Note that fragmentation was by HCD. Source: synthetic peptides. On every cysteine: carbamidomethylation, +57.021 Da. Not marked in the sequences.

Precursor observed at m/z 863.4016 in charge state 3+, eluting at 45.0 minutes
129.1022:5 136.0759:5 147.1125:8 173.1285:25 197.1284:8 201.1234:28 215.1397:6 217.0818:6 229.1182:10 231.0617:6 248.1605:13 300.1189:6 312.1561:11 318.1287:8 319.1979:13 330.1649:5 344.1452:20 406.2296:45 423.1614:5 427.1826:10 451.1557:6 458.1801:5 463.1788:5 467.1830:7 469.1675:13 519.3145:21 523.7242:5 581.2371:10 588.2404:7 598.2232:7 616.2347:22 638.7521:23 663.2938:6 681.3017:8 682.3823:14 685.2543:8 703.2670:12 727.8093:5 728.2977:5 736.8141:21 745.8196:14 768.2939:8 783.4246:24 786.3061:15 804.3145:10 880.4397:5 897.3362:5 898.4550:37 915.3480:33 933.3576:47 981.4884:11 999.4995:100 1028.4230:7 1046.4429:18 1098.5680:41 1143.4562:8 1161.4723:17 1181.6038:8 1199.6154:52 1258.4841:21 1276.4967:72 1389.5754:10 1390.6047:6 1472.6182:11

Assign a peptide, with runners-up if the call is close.
#1 ESDHFSTELDDITVTDTYLSATK: 99%

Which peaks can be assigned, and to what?
  147.1125 y1
  248.1605 y2
  319.1979 y3
  406.2296 y4
  519.3145 y5
  682.3823 y6
  783.4246 y7
  898.4550 y8
  999.4995 y9
  1098.5680 y10
  1199.6154 y11
  217.0818 b2
  469.1675 b4
  616.2347 b5
  703.2670 b6
  804.3145 b7
  933.3576 b8
  467.1830 b8++
  1046.4429 b9
  523.7242 b9++
  1161.4723 b10
  581.2371 b10++
  1276.4967 b11
  638.7521 b11++
  1389.5754 b12
  745.8196 b13++
  129.1022 y1-H2O
  880.4397 y8-H2O
  981.4884 y9-H2O
  1181.6038 y11-H2O
  451.1557 b4-H2O
  598.2232 b5-H2O
  685.2543 b6-H2O
  786.3061 b7-H2O
  915.3480 b8-H2O
  458.1801 b8-H2O++
  1028.4230 b9-H2O
  1143.4562 b10-H2O
  1258.4841 b11-H2O
  1472.6182 b13-H2O
  736.8141 b13-H2O++
  588.2404 a5
  173.1285 internal-TV-CO
  197.1284 internal-IT-H2O
  201.1234 internal-TV
  215.1397 internal-IT
  229.1182 internal-LD
  231.0617 internal-DD
  300.1189 internal-STE-H2O
  312.1561 internal-DIT-H2O
  318.1287 internal-STE
  330.1649 internal-DIT
  344.1452 internal-LDD
  136.0759 Y immonium

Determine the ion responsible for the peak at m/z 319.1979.
Peak m/z 319.1979 -> y3: the last 3 residues (ATK), charge 1+.

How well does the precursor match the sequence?
Error +0.6 ppm vs. calculated m/z 863.4011.